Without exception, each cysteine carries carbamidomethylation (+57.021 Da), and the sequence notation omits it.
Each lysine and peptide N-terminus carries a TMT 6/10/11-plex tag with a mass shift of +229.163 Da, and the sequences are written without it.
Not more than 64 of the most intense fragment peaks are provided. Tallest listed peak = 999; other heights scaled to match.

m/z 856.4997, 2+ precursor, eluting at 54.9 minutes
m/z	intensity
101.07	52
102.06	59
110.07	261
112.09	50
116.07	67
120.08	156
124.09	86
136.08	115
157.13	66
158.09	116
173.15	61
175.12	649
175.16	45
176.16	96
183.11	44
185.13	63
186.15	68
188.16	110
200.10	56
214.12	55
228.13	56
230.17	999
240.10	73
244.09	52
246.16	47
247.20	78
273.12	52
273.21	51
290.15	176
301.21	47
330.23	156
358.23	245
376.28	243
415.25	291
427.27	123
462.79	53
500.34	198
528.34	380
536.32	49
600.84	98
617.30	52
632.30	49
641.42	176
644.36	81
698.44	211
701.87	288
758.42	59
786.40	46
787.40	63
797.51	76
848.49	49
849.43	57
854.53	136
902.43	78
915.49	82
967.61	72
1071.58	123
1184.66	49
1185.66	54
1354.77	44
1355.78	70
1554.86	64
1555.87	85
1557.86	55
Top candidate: QGLIGVGLINVEDR (confidence 0.99)
Modifications: only the fixed ones
Monoisotopic mass: 1710.9831 Da
Intensity explained: 60%
Neutral mass: 1710.985 Da
Order not shown by the fragments: N10-E12
Matched peaks:
175.12 → y1
290.15 → y2
632.30 → y5
915.49 → y8
1071.58 → y10
1184.66 → y11
1354.77 → y13
358.23 → b1
415.25 → b2
528.34 → b3
641.42 → b4
698.44 → b5
797.51 → b6
854.53 → b7
967.61 → b8
158.09 → y1-NH3
273.12 → y2-NH3
330.23 → a1
500.34 → a3
214.12 → internal-NV
228.13 → internal-IN
101.07 → imm Q
102.06 → imm E
112.09 → imm R-NH3
230.17 → whole tag
1185.66 → y11 isotope
1355.78 → y13 isotope

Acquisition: Sample: Mus musculus. Sample details: strain: C57BL/6 background; material: tibialis anterior muscle; health: mixed: healthy and Duchenne muscular dystrophy models; time: 16 weeks of age; multiplexed genotypes: wild type, mdx, mdx52 (3 mice each); fraction: IEF fraction 44. The proteins had been digested by trypsin. Mass spectrometer Q Exactive, fragmentation HCD.